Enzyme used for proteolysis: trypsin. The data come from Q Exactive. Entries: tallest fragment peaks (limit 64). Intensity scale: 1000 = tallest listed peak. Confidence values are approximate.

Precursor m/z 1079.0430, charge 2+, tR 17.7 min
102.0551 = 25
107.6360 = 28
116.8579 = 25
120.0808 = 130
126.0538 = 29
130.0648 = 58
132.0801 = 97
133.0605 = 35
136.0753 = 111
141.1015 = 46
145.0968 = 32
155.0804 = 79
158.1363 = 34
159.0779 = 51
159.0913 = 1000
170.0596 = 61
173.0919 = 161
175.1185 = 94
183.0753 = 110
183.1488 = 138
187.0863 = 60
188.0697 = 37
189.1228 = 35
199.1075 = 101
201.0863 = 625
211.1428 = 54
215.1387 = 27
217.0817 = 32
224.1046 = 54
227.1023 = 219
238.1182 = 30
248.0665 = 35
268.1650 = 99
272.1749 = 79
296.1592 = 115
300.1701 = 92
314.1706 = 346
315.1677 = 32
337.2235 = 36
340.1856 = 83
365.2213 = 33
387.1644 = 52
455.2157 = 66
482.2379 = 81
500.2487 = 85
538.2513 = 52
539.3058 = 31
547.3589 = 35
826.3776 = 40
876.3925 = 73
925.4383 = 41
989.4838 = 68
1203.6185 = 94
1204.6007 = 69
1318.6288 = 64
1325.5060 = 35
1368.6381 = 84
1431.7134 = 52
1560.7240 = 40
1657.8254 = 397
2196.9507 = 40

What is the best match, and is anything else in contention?
EALWPELDTILREEGDTAV (confidence 99%)

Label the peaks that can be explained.
102.0551 -> a1; 159.0913 -> imm(W); 173.0919 -> a2; 183.0753 -> b2-18; 189.1228 -> y2; 199.1075 -> internal PE-28; 201.0863 -> b2; 215.1387 -> internal TI; 217.0817 -> internal DT; 227.1023 -> internal PE; 272.1749 -> internal LW-28; 296.1592 -> b3-18; 300.1701 -> internal LW; 314.1706 -> b3; 340.1856 -> internal PEL; 455.2157 -> internal PELD; 482.2379 -> b4-18; 500.2487 -> b4; 876.3925 -> y8; 925.4383 -> b16-18(2+); 989.4838 -> y9; 1203.6185 -> y11; 1318.6288 -> y12; 1431.7134 -> y13; 1657.8254 -> y15

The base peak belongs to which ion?
mz=159.0913; ion=imm(W); description=the immonium ion of tryptophan

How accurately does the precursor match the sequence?
The deviation from the calculated m/z of 1079.0391 is +3.6 ppm.